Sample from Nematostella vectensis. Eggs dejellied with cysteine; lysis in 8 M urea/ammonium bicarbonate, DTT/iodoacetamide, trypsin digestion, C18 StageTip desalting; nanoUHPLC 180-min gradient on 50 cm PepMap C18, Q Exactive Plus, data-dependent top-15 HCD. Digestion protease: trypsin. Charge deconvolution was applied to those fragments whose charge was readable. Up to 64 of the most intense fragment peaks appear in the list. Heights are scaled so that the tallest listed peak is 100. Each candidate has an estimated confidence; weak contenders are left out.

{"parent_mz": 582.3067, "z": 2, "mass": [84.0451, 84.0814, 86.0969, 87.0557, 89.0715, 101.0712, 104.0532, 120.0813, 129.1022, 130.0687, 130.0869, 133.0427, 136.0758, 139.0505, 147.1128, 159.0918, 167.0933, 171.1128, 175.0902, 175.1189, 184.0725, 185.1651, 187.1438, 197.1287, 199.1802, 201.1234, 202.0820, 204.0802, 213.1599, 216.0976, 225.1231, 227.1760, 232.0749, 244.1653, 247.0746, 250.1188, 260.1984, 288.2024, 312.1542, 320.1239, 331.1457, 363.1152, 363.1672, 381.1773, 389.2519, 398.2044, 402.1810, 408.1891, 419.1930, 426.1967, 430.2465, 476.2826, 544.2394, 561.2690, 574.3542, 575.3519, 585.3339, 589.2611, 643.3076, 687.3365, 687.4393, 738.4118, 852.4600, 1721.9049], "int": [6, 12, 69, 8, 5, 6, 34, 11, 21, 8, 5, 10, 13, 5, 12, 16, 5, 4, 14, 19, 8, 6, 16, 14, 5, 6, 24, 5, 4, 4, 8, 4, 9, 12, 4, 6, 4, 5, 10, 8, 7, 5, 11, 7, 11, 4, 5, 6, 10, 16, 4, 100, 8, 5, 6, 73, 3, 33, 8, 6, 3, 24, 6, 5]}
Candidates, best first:
1) [-17.0265]-QLSNYVSTLR [0.99]
PTMs: cyclisation to pyroglutamate on the N-terminus
Calculated mass: 1162.5982 Da
Error: +0.5 ppm
Matched intensity: 59%
Bonds covered: 8 of 9
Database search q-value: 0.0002
Organism: Nematostella vectensis
Neutral mass: 1162.599 Da
Residues the ladder does not order: Q1-L2
Peak annotations: a1 84.0451; L/I immonium 86.0969; N immonium 87.0557; Q immonium 101.0712; Y immonium 136.0758; y1 175.1189; int SN-18 184.0725; a2 197.1287; int LS 201.1234; int SN 202.0820; b2 225.1231; y2 288.2024; b3 312.1542; y3 389.2519; a4 398.2044; b4-18 408.1891; b4 426.1967; y4 476.2826; a5 561.2690; y5 575.3519; b5 589.2611; y6 738.4118; y7 852.4600